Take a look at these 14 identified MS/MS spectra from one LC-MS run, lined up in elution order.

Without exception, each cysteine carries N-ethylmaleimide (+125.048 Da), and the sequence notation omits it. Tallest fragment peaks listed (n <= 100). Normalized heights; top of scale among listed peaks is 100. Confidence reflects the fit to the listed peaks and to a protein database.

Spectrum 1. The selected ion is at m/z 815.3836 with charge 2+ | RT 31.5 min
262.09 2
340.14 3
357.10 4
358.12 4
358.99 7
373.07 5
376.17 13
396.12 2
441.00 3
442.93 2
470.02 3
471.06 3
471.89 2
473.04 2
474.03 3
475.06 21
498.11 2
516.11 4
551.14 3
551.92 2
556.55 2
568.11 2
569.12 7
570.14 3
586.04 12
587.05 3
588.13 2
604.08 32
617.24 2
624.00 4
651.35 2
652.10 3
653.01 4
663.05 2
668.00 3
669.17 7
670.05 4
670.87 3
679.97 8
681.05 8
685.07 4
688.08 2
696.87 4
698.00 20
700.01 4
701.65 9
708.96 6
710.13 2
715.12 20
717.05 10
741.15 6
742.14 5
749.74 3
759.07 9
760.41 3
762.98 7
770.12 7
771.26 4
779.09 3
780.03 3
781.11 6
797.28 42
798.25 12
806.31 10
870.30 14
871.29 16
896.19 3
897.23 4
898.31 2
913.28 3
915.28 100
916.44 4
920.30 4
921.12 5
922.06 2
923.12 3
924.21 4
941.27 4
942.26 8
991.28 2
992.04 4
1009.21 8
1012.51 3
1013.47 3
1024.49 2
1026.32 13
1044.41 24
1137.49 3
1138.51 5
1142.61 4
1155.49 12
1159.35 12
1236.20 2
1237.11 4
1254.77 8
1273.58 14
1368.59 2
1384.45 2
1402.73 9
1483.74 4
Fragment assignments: 262.09 y_2, 376.17 y_3, 475.06 y_4, 604.08 y_5, 717.05 y_6, 915.28 y_8, 1044.41 y_9, 1159.35 y_10, 1273.58 y_11, 1402.73 y_12, 701.65 y_12^2, 759.07 y_13^2, 357.10 b_3, 586.04 b_5, 715.12 b_6, 913.28 b_8, 1026.32 b_9, 1155.49 b_10, 1368.59 b_12, 358.99 y_3-NH3, 897.23 y_8-H2O, 1384.45 y_12-H2O, 340.14 b_3-NH3, 568.11 b_5-H2O, 569.12 b_5-NH3, 698.00 b_6-NH3, 896.19 b_8-NH3, 1009.21 b_9-NH3, 1137.49 b_10-H2O, 806.31 precursor-H2O^2, 570.14 b_5-NH3 isotope, 916.44 y_8 isotope
Peptide candidates:
  LNENDEPTLEVNDK (very strong, 99%)

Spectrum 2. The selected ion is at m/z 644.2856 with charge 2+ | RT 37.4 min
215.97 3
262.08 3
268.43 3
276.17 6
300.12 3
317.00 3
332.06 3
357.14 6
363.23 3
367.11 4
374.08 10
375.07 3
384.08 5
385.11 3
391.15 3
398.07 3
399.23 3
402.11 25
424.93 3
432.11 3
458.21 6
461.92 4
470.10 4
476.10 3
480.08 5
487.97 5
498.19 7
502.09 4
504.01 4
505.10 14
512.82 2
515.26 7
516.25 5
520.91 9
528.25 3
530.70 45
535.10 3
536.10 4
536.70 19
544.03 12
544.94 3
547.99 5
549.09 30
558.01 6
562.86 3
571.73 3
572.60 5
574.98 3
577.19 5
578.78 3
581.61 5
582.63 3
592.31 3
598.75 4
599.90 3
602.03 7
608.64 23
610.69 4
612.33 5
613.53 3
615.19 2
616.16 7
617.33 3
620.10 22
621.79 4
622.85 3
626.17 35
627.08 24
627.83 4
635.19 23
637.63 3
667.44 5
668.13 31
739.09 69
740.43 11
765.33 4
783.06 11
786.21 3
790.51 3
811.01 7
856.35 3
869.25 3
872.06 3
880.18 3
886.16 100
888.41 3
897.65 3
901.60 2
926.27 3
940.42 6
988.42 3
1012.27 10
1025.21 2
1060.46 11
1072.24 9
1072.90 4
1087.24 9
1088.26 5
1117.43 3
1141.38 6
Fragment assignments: 391.15 y_3, 505.10 y_4, 668.13 y_5, 739.09 y_6, 886.16 y_7, 1072.24 y_8, 536.70 y_8^2, 215.97 b_3, 402.11 b_4, 549.09 b_5, 620.10 b_6, 783.06 b_7, 1012.27 b_9, 1141.38 b_10, 384.08 b_4-H2O, 602.03 b_6-H2O, 880.18 b_8-NH3, 374.08 a_4 or y_3-NH3, 635.19 precursor-H2O^2
Peptide candidates:
  SGAWFAYNDEK (very strong, 99%)

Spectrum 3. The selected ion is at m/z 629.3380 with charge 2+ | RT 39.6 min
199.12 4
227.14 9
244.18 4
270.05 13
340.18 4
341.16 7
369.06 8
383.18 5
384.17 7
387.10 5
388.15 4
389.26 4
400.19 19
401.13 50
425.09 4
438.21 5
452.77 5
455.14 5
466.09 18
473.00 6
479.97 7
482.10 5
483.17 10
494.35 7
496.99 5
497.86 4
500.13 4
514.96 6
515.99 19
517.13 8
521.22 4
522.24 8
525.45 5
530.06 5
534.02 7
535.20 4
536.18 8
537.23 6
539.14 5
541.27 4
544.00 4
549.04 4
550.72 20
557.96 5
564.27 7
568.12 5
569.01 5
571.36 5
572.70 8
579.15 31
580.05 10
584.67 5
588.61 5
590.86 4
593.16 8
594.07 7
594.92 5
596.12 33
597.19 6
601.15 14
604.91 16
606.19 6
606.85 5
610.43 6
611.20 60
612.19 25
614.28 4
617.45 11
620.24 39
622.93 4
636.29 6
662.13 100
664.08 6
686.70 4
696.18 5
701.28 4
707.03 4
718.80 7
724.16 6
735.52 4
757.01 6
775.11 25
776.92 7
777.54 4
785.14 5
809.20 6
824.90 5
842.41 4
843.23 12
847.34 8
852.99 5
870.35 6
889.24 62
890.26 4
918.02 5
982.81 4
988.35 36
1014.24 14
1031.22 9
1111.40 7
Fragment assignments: 534.02 y_4, 662.13 y_6, 775.11 y_7, 889.24 y_8, 988.35 y_9, 270.05 b_3, 369.06 b_4, 483.17 b_5, 596.12 b_6, 1111.40 b_11, 515.99 y_4-H2O, 466.09 b_5-NH3, 579.15 b_6-NH3, 636.29 b_7-NH3, 341.16 a_4, 455.14 a_5, 620.24 precursor-H2O^2, 580.05 b_6-NH3 isotope, 597.19 b_6 isotope, 890.26 y_8 isotope
Peptide candidates:
  VGIVNIGAEEEK (very strong, 99%)

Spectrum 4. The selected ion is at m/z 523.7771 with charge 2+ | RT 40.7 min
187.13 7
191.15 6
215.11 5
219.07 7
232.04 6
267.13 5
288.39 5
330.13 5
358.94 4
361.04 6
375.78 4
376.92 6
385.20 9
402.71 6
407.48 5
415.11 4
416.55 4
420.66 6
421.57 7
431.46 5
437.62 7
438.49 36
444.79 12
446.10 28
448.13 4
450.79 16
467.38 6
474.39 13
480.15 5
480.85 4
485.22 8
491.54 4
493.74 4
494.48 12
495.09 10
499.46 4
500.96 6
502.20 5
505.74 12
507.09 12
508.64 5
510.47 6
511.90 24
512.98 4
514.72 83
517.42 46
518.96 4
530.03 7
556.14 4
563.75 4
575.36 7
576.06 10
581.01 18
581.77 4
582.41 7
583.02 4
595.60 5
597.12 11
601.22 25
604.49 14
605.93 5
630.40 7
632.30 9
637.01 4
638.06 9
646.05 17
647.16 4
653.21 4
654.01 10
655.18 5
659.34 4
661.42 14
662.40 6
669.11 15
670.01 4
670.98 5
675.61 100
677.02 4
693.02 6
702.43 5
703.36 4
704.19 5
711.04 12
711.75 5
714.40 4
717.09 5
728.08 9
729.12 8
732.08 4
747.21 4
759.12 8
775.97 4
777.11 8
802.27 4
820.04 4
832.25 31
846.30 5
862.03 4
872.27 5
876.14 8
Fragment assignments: 446.10 y_4, 517.42 y_5, 832.25 y_8, 215.11 b_2, 330.13 b_3, 601.22 b_6, 872.27 b_9, 514.72 precursor-H2O^2
Peptide candidates:
  DVDSLAGTIR (very strong, 99%)

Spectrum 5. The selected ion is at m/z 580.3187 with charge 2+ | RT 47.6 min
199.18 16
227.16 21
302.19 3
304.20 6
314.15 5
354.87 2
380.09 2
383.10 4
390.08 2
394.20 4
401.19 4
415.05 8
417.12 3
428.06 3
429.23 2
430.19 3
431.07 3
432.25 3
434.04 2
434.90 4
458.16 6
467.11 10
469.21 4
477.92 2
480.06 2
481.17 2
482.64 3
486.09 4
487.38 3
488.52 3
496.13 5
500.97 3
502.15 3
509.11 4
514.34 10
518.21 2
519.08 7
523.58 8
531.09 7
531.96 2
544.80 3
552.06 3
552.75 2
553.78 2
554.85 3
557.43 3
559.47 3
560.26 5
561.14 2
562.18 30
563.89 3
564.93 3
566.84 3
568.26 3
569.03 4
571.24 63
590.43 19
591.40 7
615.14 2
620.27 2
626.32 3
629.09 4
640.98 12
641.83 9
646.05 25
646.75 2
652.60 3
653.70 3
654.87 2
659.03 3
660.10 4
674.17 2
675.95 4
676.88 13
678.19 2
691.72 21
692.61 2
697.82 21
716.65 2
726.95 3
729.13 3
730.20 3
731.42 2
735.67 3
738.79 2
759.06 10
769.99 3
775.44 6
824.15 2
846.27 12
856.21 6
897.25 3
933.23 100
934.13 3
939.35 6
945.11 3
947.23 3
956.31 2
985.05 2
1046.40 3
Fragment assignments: 417.12 y_3, 531.09 y_4, 646.05 y_5, 759.06 y_6, 846.27 y_7, 933.23 y_8, 467.11 y_8^2, 1046.40 y_9, 227.16 b_2, 314.15 b_3, 401.19 b_4, 514.34 b_5, 856.21 b_8, 383.10 b_4-H2O, 496.13 b_5-H2O, 199.18 a_2, 571.24 precursor-H2O^2, 531.96 y_4 isotope, 934.13 y_8 isotope
Peptide candidates:
  ILSSLDNLER (very strong, 99%)

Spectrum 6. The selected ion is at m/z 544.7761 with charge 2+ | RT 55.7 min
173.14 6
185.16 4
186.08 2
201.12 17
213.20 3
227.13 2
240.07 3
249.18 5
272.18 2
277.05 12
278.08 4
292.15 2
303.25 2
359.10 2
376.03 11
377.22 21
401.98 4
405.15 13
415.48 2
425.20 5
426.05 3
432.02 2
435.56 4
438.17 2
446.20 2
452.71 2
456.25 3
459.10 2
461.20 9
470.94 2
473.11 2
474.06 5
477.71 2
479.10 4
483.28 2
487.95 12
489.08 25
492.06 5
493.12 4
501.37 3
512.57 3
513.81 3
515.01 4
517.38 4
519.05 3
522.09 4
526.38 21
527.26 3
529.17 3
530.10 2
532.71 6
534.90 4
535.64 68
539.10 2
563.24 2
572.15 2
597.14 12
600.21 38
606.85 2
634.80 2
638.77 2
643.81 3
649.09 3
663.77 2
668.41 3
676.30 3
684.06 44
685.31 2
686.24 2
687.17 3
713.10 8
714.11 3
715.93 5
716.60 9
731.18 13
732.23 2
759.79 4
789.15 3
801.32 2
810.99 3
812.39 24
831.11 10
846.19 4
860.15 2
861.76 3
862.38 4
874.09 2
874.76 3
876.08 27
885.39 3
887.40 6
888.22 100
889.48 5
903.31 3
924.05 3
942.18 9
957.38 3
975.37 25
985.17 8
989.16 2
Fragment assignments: 425.20 y_3, 526.38 y_4, 597.14 y_5, 684.06 y_6, 831.11 y_7, 888.22 y_8, 975.37 y_9, 487.95 y_9^2, 201.12 b_2, 405.15 b_4, 492.06 b_5, 563.24 b_6, 942.18 b_9, 240.07 b_3-H2O, 474.06 b_5-H2O, 377.22 a_4, 535.64 precursor-H2O^2, 527.26 y_4 isotope
Peptide candidates:
  LSGFSATFMK (very strong, 99%)

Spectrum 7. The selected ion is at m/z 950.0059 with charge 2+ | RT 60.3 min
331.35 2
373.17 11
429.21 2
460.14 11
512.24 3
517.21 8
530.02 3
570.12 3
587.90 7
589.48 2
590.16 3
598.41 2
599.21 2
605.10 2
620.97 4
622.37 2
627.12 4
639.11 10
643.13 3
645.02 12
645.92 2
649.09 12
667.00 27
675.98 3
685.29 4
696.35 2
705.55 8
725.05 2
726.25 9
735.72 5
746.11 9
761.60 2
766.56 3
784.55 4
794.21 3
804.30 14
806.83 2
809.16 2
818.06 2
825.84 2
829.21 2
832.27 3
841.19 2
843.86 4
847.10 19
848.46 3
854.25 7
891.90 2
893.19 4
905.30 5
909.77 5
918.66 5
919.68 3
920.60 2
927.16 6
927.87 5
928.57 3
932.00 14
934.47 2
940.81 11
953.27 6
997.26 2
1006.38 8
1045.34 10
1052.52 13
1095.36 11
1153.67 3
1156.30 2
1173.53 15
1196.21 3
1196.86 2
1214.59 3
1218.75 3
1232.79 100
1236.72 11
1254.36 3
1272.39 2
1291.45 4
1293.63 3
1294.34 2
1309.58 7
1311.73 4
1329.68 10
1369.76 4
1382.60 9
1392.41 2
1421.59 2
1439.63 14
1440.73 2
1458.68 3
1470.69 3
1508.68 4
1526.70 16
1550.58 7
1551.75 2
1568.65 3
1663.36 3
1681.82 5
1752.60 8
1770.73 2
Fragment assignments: 373.17 y_3, 460.14 y_4, 517.21 y_5, 645.02 y_7, 746.11 y_8, 847.10 y_9, 1045.34 y_11, 1173.53 y_12, 1329.68 y_14, 1458.68 y_15, 794.21 y_16^2, 843.86 y_17^2, 726.25 b_7, 854.25 b_8, 953.27 b_9, 1052.52 b_10, 1153.67 b_11, 1382.60 b_14, 1439.63 b_15, 1526.70 b_16, 1752.60 b_18, 829.21 y_9-H2O, 1236.72 b_12-H2O, 1293.63 b_13-H2O, 1421.59 b_15-H2O, 1508.68 b_16-H2O, 940.81 precursor-H2O^2, 645.92 y_7 isotope
Peptide candidates:
  VIVEEGVQVVTTGAGSPEK (very strong, 99%)

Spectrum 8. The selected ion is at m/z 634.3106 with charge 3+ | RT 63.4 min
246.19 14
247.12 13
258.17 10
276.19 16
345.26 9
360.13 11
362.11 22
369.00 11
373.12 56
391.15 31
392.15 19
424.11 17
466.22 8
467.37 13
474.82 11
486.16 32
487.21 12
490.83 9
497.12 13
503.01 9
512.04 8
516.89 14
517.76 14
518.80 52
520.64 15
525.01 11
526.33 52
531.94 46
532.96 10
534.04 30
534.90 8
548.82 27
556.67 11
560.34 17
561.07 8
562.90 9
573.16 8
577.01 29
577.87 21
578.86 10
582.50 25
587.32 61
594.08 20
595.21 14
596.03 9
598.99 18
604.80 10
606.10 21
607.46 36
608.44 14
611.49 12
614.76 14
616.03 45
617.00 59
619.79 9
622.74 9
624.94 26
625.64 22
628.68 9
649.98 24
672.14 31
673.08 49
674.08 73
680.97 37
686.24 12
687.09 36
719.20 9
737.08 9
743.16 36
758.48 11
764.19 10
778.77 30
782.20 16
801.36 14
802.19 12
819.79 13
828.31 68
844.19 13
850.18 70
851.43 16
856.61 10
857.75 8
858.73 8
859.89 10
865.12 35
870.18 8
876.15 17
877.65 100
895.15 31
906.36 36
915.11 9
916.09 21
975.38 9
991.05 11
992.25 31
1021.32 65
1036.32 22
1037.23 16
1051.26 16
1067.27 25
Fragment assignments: 573.16 y_5, 687.09 y_6, 850.18 y_7, 1036.32 y_8, 518.80 y_8^2, 582.50 y_9^2, 373.12 b_3, 649.98 b_5, 737.08 b_6, 369.00 b_6^2, 865.12 b_7, 1051.26 b_8, 526.33 b_8^2, 607.46 b_9^2, 778.77 b_12^2, 828.31 b_13^2, 877.65 b_14^2, 1037.23 y_8 isotope
Peptide candidates:
  RSENYSQWYNDLVVK (very strong, 99%)

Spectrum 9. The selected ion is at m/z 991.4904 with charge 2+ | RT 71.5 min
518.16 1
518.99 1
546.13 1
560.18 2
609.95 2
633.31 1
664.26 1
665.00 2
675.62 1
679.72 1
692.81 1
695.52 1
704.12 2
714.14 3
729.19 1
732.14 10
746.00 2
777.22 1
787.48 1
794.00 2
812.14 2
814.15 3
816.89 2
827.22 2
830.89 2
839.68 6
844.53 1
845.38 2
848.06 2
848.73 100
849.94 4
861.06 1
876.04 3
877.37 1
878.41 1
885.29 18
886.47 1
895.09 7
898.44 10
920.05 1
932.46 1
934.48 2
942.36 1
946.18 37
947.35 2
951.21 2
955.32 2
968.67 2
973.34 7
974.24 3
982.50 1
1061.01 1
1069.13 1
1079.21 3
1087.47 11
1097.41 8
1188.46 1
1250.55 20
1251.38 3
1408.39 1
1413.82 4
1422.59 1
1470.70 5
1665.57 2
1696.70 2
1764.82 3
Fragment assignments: 560.18 y_6, 885.29 y_9, 1087.47 y_11, 1250.55 y_12, 1413.82 y_13, 1470.70 y_14, 1696.70 y_16, 848.73 y_16^2, 898.44 y_17^2, 732.14 b_7, 895.09 b_8, 1097.41 b_10, 1764.82 b_17, 714.14 b_7-H2O, 1079.21 b_10-H2O, 886.47 y_9 isotope, 1251.38 y_12 isotope
Peptide candidates:
  GEVPEGYYTTPLDTAAVAK (very strong, 99%)

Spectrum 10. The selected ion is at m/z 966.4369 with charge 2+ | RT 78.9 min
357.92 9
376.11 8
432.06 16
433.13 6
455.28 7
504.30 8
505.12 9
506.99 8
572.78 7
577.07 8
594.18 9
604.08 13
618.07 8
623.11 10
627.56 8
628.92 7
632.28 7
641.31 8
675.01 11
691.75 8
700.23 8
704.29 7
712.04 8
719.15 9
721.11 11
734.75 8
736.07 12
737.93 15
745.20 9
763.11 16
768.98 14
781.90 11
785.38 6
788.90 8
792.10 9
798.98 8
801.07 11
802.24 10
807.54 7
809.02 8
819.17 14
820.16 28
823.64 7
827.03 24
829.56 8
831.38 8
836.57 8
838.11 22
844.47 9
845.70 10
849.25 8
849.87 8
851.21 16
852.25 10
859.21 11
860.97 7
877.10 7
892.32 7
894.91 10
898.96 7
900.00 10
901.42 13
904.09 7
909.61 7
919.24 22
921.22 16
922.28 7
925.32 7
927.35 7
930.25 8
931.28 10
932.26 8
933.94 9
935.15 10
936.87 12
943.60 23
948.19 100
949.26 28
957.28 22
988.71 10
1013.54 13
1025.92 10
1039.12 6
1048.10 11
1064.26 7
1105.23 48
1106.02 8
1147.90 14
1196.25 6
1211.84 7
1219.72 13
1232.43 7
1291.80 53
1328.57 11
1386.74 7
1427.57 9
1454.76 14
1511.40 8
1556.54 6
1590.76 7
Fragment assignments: 376.11 y_4, 505.12 y_5, 604.08 y_6, 719.15 y_7, 919.24 y_9, 1105.23 y_11, 1291.80 y_12, 1511.40 y_14, 827.03 b_7, 1427.57 b_13, 1556.54 b_14, 357.92 y_4-H2O, 623.11 b_6-H2O, 809.02 b_7-H2O, 957.28 precursor-H2O^2
Peptide candidates:
  FGESGYWGESLDVEASAK (very strong, 99%)

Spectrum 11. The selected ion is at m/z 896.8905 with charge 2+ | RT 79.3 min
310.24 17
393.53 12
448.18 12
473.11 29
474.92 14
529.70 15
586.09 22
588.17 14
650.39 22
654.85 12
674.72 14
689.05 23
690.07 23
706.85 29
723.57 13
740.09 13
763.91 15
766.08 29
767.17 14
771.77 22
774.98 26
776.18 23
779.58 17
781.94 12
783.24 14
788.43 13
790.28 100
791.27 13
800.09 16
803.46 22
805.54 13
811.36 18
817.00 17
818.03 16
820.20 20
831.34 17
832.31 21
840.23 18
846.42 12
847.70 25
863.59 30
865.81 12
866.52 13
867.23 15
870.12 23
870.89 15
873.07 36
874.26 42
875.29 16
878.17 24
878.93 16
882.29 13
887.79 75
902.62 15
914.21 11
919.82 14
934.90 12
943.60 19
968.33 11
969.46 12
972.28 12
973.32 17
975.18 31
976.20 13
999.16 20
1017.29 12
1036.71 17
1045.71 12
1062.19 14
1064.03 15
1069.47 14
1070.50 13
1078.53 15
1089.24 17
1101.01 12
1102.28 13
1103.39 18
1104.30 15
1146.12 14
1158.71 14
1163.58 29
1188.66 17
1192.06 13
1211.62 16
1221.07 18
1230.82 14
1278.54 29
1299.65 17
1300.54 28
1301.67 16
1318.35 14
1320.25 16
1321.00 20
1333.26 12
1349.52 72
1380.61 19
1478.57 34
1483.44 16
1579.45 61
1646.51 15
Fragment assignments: 310.24 y_2, 473.11 y_3, 586.09 y_4, 820.20 y_6, 1163.58 y_8, 1278.54 y_9, 1349.52 y_10, 1478.57 y_11, 1579.45 y_12, 790.28 y_12^2, 973.32 b_8, 1483.44 b_12, 1646.51 b_13, 887.79 precursor-H2O^2
Peptide candidates:
  NVTEADCDSFLYYK (very strong, 99%)

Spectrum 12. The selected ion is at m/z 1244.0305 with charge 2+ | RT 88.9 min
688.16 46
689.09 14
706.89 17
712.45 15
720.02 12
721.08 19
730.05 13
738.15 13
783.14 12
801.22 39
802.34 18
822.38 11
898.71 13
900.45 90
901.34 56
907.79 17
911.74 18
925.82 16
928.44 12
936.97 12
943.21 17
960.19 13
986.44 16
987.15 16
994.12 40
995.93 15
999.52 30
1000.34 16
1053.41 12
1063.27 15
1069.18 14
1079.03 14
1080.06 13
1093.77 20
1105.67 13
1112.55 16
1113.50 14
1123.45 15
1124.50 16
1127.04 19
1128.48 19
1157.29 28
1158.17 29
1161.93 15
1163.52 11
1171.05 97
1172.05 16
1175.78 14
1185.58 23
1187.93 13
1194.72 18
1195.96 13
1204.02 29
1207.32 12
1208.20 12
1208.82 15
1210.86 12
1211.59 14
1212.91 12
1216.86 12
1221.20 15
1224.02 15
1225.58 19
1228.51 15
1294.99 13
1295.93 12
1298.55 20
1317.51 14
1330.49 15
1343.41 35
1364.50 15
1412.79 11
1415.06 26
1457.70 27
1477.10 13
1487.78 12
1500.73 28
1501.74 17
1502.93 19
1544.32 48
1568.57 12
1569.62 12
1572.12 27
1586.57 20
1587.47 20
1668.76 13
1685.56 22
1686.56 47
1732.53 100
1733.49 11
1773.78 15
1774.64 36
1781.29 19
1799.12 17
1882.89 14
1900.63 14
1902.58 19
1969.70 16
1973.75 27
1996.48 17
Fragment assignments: 822.38 y_8, 994.12 y_10, 1157.29 y_11, 1343.41 y_12, 1544.32 y_14, 1732.53 y_16, 1902.58 y_18, 1973.75 y_19, 943.21 b_9, 1330.49 b_12, 738.15 b_7-NH3, 1733.49 y_16 isotope
Peptide candidates:
  WNVNAGIGMSNWYGDDTDGTDAK (very strong, 99%)

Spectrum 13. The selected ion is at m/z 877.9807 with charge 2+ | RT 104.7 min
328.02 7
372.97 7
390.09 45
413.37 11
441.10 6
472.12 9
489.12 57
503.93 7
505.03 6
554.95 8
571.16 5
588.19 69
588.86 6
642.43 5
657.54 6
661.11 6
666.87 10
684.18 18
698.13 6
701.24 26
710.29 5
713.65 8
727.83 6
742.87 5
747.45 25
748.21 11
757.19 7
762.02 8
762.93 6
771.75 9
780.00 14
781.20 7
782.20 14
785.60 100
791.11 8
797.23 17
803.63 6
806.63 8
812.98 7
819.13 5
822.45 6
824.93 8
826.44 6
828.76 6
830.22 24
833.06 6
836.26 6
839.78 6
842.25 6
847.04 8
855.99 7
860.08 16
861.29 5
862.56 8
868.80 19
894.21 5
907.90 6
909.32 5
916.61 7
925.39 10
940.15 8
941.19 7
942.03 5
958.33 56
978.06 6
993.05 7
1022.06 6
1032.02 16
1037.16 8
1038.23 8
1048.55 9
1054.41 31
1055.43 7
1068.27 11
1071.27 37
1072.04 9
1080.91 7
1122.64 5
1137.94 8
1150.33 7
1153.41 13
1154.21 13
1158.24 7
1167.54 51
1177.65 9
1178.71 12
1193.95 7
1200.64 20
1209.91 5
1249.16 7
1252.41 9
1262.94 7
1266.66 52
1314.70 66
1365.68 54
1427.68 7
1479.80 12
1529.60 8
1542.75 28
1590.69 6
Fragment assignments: 390.09 y_3, 489.12 y_4, 588.19 y_5, 701.24 y_6, 830.22 y_7, 958.33 y_8, 1071.27 y_9, 1200.64 y_10, 1314.70 y_11, 1427.68 y_12, 1542.75 y_13, 771.75 y_13^2, 328.02 b_3, 441.10 b_4, 684.18 b_6, 797.23 b_7, 925.39 b_8, 1054.41 b_9, 1167.54 b_10, 1266.66 b_11, 1365.68 b_12, 1479.80 b_13, 372.97 y_3-NH3, 472.12 y_4-NH3, 571.16 y_5-NH3, 1150.33 b_10-NH3, 1590.69 b_14-H2O, 868.80 precursor-H2O^2, 1055.43 b_9 isotope
Peptide candidates:
  IVDINEIQEIVVNEK (very strong, 99%)

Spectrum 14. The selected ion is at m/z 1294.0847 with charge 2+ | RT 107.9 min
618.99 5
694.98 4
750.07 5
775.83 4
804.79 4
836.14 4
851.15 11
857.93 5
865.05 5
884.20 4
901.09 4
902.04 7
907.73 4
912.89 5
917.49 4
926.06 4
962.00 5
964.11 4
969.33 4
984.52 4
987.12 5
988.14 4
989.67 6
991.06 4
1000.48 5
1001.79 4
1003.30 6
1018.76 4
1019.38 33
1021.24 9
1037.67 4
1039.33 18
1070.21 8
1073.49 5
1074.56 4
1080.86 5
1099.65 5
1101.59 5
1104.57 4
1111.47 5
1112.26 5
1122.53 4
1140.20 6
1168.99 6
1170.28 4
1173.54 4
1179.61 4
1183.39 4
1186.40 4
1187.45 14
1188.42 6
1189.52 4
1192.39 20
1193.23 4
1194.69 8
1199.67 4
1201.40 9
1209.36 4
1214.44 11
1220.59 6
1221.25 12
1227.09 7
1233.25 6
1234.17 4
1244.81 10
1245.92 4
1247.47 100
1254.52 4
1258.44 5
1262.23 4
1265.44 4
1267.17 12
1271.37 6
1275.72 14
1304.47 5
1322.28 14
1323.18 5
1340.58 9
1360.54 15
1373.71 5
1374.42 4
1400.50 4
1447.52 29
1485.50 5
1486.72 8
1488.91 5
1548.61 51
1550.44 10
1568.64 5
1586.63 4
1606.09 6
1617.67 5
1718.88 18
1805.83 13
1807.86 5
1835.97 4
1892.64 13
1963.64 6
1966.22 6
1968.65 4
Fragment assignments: 1019.38 y_9, 1247.47 y_10, 1360.54 y_11, 1447.52 y_12, 1548.61 y_13, 1718.88 y_15, 1805.83 y_16, 1892.64 y_17, 1039.33 b_10, 1340.58 b_13, 1568.64 b_14, 1968.65 b_18, 1021.24 b_10-H2O, 1209.36 b_12-H2O, 1550.44 b_14-H2O, 851.15 b_8-H2O or y_7
Peptide candidates:
  MAEYEASSGITSICPATMTLEEK (very strong, 99%)

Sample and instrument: The proteins were cleaved with trypsin. These are CID spectra acquired on Orbitrap Fusion Lumos. Fragment masses are of low resolution, good to about 0.5 m/z.